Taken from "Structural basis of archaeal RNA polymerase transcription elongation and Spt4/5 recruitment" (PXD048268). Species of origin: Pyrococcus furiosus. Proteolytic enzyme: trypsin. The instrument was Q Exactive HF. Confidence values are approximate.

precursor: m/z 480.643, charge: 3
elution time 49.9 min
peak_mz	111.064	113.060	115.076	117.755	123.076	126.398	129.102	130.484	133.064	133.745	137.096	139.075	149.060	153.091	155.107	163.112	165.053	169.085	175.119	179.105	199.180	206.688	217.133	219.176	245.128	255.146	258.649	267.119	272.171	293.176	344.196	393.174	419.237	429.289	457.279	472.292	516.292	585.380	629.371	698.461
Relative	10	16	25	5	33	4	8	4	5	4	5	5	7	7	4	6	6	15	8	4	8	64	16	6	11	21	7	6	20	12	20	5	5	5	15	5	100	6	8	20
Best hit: LIKPFVILPFPR
ID confidence: 0.99
Competing matches: nothing close
Molecular formula: C74H118N16O13
Calculated mass: 1438.9064 Da
Share of listed intensity explained: 44%
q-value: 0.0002
Neutral mass: 1438.907 Da
Residues whose order the peaks leave open: L1-V6
Peak annotations: 516.292 y4; 255.146 y2-NH3; 698.461 b6; 272.171 y2; 344.196 internal-PFV; 457.279 internal-PFVI; 629.371 y5; 175.119 y1; 199.180 a2; 258.649 y4^2; 472.292 internal-KPFV; 419.237 y3